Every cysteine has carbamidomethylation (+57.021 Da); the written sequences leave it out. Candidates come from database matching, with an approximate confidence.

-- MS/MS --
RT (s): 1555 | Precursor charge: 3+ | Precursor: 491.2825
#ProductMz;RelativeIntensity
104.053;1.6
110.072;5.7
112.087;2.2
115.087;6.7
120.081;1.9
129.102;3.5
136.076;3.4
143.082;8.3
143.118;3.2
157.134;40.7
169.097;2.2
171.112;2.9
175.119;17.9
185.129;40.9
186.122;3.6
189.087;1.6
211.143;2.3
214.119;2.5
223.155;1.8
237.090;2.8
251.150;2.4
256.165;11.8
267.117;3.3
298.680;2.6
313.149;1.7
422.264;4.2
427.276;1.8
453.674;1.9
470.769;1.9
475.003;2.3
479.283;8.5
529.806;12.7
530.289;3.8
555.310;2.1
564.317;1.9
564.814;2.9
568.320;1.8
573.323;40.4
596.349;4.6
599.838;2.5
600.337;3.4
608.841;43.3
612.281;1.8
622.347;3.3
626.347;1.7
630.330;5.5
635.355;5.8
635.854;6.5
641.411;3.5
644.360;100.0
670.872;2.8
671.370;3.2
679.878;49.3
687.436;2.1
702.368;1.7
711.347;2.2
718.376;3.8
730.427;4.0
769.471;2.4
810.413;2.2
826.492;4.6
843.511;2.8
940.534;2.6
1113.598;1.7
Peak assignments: y1 +R at 175.12, y8 at 843.51, y8++ at 422.26, y9++ +N at 479.28, y10++ +T at 529.81, y11++ +S at 573.32, y12++ +A at 608.84, y13++ +A at 644.36, y14++ +A at 679.88, b2 +LA at 185.13, b3 +A at 256.17, y3-NH3 at 427.28, y5-NH3 at 641.41, y7-NH3 at 769.47, y8-NH3 at 826.49, y9-NH3 at 940.53, y9-NH3++ at 470.77, y11-H2O++ at 564.32, y11-NH3++ at 564.81, y12-H2O++ at 599.84, y13-H2O++ at 635.36, y14-H2O++ at 670.87, y14-NH3++ at 671.37, a2 at 157.13, int AA-CO at 115.09, int AA at 143.08, int ST at 189.09, int AAA at 214.12, Imm-R-NH3 at 112.09, y12-H2O++ 13C at 600.34, y13-H2O++ 13C at 635.85
Ranked matches: {"LAAASTNGGATILRR": "high, 99%"}
Chemical formula: C61H110N22O20
Theoretical neutral mass: 1470.8267 Da
Share of listed intensity explained: 83%
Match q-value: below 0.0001
Protein's organism: Frankia alni
Precursor neutral mass: 1470.826 Da

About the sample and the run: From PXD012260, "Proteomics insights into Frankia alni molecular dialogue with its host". The material is from Frankia alni ACN14a. Experimental condition: strain: ACN14a. Enzyme used for proteolysis: trypsin. Which instrument? Q Exactive.